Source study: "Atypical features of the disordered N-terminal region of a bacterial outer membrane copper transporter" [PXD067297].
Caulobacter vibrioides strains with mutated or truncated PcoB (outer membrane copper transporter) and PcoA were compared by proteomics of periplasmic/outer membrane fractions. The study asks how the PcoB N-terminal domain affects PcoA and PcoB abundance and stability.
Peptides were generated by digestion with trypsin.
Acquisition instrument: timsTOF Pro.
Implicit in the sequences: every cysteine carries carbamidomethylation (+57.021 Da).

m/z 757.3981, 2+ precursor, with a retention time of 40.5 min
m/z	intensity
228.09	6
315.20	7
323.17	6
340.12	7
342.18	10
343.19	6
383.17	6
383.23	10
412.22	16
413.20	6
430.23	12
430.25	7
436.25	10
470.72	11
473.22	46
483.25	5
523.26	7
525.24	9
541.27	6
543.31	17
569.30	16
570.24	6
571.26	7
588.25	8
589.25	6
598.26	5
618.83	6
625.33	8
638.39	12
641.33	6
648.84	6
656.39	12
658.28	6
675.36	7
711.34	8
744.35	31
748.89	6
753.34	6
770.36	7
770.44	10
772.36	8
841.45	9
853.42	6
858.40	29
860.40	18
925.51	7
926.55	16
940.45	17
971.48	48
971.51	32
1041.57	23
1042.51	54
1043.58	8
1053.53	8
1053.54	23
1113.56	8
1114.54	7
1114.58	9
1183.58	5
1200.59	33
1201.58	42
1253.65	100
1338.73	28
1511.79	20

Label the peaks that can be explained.
473.22: y4, 588.25: y5 +D, 744.35: y6 +R, 858.40: y7 +N, 971.48: y8 +L, 1042.51: y9 +A, 1113.56: y10 +A, 1200.59: y11 +S, 543.31: b6, 656.39: b7 +L, 770.44: b8 +N, 926.55: b9 +R, 1041.57: b10 +D, 1253.65: b12 +PD, 570.24: y5-H2O, 1183.58: y11-NH3, 383.23: b4-H2O, 638.39: b7-H2O, 675.36: b13-NH3 2+, 748.89: p-NH3 2+, 1201.58: y11 13C

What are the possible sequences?
SLISAALNRDPDIE (confident, 99%)

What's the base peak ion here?
The ion observed at m/z 1253.65 is b12. It represents the first 12 residues (SLISAALNRDPD), charge 1+.